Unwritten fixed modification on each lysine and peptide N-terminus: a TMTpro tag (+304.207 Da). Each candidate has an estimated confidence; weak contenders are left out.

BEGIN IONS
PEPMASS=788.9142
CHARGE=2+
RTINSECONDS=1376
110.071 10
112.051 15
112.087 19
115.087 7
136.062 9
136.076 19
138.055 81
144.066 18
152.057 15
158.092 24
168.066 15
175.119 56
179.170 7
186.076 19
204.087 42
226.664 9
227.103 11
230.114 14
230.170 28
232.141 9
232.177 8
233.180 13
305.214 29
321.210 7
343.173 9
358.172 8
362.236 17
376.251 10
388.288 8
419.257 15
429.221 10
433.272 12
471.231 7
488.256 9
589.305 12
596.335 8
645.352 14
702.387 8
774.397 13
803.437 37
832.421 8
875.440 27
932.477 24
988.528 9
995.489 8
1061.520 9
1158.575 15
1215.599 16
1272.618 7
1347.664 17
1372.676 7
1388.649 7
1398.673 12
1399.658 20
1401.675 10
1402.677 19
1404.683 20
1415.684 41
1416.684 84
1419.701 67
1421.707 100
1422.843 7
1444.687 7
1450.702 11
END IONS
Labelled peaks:
m/z 112.09: Imm-R-NH3
m/z 158.09: y1-NH3
m/z 175.12: y1
m/z 232.14: y2
m/z 305.21: tag ion
m/z 343.17: y3-NH3
m/z 358.17: internal-TQQ
m/z 362.24: b1
m/z 419.26: b2
m/z 471.23: y4-NH3
m/z 488.26: y4
m/z 589.31: y5
m/z 645.35: b4
m/z 702.39: y6
m/z 774.40: b5
m/z 803.44: y7
m/z 875.44: b6
m/z 932.48: y8
m/z 988.53: b7
m/z 1061.52: y9
m/z 1158.58: y10
m/z 1215.60: y11
Suggested sequence: GGPEETITQQGR (confidence 0.99)
Mods: only the fixed ones | Calculated mass: 1575.8177 Da | Mass error: -2.5 ppm | Bonds covered: 10 of 11 | Source protein: Specifically androgen-regulated gene protein (SARG, Q9BW04) | Position in protein: 95-106 | Measured neutral mass: 1575.814 Da

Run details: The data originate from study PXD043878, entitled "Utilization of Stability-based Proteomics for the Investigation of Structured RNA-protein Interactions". The sample was obtained from Homo sapiens. The sample: strain: LNCaP; material: nuclear lysate. Cleaved with trypsin. Note that the data were acquired on Orbitrap Exploris 480 with HCD fragmentation.